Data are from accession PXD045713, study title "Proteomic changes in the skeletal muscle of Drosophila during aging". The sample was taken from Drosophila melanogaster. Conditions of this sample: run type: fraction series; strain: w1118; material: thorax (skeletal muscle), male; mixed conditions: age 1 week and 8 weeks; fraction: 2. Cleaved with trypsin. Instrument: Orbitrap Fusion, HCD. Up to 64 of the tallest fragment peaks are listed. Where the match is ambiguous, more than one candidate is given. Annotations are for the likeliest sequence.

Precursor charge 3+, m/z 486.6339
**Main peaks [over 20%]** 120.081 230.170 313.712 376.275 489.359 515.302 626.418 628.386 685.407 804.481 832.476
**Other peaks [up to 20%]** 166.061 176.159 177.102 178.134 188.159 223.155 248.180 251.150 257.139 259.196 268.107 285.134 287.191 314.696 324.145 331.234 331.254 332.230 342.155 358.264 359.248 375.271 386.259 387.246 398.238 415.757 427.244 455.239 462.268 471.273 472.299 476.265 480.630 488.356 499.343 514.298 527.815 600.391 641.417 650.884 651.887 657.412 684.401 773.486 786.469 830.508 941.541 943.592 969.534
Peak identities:
| m/z | ion |
|---|---|
| 489.359 | y2 |
| 685.407 | b5 |
| 376.275 | y1 |
| 515.302 | b3 |
| 832.476 | b6 |
| 804.481 | a6 |
| 120.081 | imm F |
| 313.712 | y3^2+ |
| 628.386 | b4 |
| 230.170 | whole tag |
| 626.418 | y3 |
| 386.259 | b2 |
| 223.155 | int(HI-CO) |
| 358.264 | a2 |
| 287.191 | b1 |
| 600.391 | a4 |
| 251.150 | int(HI) |
| 285.134 | int(FH) |
| 830.508 | y5 |
| 657.412 | a5 |
| 342.155 | int(GFH) |
| 257.139 | int(FH-CO) |
| 773.486 | y4 |
| 472.299 | y6^2+ |
| 359.248 | y1-NH3 |
| 969.534 | b7 |
| 415.757 | y5^2+ |
| 476.265 | b7-H2O^2+ |
| 941.541 | a7 |
| 387.246 | y4^2+ |
| 480.630 | prec-H2O^3+ |
| 455.239 | int(LGFH) |
| 943.592 | y6 |
| 527.815 | y7-H2O^2+ |
| 259.196 | a1 |
Best match: (tmt)-GVELGFHIK(tmt)
Reliability: 0.99
Modified residues: a TMT 6/10/11-plex tag on the N-terminus and a TMT 6/10/11-plex tag on K9
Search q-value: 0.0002
Neutral mass: 1456.880 Da
Residues the ladder does not order: none